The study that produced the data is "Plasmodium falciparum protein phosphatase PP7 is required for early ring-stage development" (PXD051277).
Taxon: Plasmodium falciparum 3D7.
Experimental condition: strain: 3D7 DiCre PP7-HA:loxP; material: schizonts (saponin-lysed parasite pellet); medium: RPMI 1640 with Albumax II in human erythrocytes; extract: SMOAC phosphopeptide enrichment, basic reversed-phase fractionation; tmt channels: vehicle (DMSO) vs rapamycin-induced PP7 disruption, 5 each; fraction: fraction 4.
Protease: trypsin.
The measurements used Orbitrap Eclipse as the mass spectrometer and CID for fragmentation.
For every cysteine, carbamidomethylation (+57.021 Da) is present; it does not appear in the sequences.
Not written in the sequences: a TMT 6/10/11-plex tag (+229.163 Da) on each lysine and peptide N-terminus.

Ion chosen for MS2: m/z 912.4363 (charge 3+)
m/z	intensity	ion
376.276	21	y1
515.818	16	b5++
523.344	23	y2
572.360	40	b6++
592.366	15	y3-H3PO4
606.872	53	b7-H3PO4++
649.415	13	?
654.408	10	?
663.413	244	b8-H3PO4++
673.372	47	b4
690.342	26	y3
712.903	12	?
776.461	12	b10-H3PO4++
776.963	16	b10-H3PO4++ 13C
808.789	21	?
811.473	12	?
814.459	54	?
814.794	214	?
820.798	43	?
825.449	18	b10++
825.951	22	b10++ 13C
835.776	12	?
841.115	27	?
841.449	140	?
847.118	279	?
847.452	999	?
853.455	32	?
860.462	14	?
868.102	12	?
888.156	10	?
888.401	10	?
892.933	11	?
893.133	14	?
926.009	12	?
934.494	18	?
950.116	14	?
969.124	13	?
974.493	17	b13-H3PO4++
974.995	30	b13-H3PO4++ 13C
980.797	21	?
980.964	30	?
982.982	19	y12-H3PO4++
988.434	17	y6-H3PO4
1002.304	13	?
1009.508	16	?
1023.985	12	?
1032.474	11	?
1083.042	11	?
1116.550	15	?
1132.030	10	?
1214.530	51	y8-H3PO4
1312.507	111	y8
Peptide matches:
#1 NTLDKIS[Phospho]IPES[Phospho]NDS[Phospho]FK (99%)
Modified residues: phosphorylation on S7, phosphorylation on S11 and phosphorylation on S14; Formula: C102[13C]12H189N23[15N]3O44P3; Calculated mass: 2734.2877 Da; Error: -0.2 ppm; Intensity explained: 27%; Backbone bonds with an ion: 8 of 15; From protein: Uncharacterized protein (PF3D7_0714200, Q8IBV5); Residues: 189-204; Species: Plasmodium falciparum; Neutral mass: 2734.287 Da; Residues the ladder does not order: N1-D4, S7-I8, P9-E10, S11-D13